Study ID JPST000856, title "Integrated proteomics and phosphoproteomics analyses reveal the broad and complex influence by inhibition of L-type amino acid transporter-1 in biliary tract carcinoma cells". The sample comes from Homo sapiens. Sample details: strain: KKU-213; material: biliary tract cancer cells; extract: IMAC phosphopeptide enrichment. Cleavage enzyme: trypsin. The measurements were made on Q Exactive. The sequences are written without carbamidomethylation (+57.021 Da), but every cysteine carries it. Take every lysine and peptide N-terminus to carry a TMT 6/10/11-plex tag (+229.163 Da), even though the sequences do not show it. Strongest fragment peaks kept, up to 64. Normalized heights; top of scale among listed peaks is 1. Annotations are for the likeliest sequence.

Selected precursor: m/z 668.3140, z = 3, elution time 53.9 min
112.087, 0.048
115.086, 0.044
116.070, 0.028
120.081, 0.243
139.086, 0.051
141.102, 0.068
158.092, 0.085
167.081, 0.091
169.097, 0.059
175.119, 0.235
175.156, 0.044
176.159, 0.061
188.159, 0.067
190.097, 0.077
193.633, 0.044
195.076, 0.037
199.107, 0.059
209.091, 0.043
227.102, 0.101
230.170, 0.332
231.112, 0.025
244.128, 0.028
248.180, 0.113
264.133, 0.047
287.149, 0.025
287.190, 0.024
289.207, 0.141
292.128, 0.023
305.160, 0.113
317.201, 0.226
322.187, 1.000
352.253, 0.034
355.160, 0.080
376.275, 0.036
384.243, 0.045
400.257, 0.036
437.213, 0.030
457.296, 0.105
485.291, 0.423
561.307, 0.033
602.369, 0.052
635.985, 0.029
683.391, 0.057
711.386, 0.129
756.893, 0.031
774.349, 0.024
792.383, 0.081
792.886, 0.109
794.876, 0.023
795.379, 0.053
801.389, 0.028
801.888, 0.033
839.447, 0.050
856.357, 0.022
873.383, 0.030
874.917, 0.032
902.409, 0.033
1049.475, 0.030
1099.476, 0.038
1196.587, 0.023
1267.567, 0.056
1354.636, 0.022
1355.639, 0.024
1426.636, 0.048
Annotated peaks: 322.187 = y2; 485.291 = b3; 230.170 = cleaved tag; 120.081 = immonium F; 175.119 = y1; 317.201 = b1; 289.207 = a1; 711.386 = b5; 305.160 = y2-NH3; 792.886 = b12-H3PO4 2+ isotope; 457.296 = a3; 227.102 = int. PE; 158.092 = y1-NH3; 792.383 = b12-H3PO4 2+; 355.160 = int. PEQ; 141.102 = int. PA-CO; 169.097 = int. PA; 199.107 = int. PE-CO; 683.391 = a5; 839.447 = b6; 112.087 = immonium R-NH3; 209.091 = int. PE-H2O; 437.213 = y3; 794.876 = y13-H3PO4 2+
Candidate peptides:
#1 SPAPEQFQS(+79.97)REDFR - 99%
Modified residues: phosphorylation on S9
Matched intensity: 70%
Bonds covered: 7 of 13
Species: Homo sapiens